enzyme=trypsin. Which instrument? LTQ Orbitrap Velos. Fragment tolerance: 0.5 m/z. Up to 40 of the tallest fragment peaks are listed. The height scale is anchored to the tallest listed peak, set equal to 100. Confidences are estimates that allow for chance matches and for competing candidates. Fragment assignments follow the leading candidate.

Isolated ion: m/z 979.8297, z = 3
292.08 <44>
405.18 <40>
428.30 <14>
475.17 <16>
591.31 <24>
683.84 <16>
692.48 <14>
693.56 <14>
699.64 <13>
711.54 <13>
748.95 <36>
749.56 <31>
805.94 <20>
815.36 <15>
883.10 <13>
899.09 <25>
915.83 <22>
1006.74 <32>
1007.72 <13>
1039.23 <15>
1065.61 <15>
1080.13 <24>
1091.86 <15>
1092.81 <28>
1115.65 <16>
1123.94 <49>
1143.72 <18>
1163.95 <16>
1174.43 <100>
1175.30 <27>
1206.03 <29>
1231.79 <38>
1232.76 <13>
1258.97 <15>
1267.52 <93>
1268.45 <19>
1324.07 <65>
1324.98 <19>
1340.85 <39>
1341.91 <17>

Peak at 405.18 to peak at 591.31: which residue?
The separation is 186.13, consistent with tryptophan (W) at residue mass 186.08.

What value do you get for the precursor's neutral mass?
The expression (m/z − 1.00728) × 3 evaluates to 2936.467 Da.

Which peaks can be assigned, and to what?
y4 at 475.17; y12 at 1340.85; y13^2+ +R at 748.95; y14^2+ +I at 805.94; y17^2+ +TDW at 1006.74; y18^2+ +F at 1080.13; y19^2+ +S at 1123.94; y20^2+ +T at 1174.43; y21^2+ +W at 1267.52; y22^2+ +L at 1324.07; y22^3+ at 883.10; b2 +YQ at 292.08; b3 +L at 405.18; b4 +W at 591.31; b19^2+ at 1163.95; y12 13C at 1341.91

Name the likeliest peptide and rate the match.
YQLWTSFTDWIRPGFQTVVHSVNR [0.99]

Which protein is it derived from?
Complement factor I (CFI, A0AC11CI71), residues 461 to 484 (other genes whose proteins hold it: 1).